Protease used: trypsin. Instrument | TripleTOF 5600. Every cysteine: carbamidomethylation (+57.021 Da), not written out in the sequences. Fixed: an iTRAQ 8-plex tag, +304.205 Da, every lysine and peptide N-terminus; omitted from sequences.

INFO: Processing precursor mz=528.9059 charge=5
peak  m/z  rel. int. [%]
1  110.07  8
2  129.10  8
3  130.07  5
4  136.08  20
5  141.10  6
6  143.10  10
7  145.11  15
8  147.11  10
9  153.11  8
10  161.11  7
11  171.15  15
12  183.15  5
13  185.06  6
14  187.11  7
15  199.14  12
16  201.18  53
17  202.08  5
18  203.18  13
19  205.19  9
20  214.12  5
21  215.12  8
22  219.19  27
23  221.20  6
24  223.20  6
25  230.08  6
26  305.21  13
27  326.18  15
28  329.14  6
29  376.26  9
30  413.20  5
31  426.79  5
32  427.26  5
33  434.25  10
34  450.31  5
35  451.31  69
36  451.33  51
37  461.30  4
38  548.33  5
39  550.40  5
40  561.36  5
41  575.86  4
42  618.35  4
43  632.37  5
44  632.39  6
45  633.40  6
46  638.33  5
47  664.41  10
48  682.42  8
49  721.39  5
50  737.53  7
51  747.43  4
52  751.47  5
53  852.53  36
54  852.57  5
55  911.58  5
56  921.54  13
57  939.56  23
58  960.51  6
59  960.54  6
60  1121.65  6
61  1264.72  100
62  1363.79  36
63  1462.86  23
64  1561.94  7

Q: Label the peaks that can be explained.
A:
  451.31 y(1)
  550.40 y(2)
  664.41 y(4)
  751.47 y(5)
  737.53 b(1)
  852.53 b(2)
  426.79 b(2)^2+
  939.56 b(3)
  1264.72 b(6)
  1363.79 b(7)
  682.42 b(7)^2+
  1462.86 b(8)
  1561.94 b(9)
  921.54 b(3)-H2O
  461.30 b(3)-H2O^2+
  911.58 a(3)
  171.15 int. VV-CO
  199.14 int. VV
  202.08 int. SGG
  329.14 int. VND
  413.20 int. DSPL
  305.21 tag ion

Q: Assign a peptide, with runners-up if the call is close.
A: KDSPLDVVVVNDSGGVK
Est. probability: 99%
Alternative assignments: none

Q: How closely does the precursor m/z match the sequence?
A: The calculated m/z is 528.9125, so the error is -12.5 ppm.

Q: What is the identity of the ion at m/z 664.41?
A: Peak m/z 664.41 -> y(4): the last 4 residues (GGVK), charge 1+.

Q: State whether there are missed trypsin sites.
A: 1 missed: after K1.

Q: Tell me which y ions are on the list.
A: y1, y2, y4 and y5.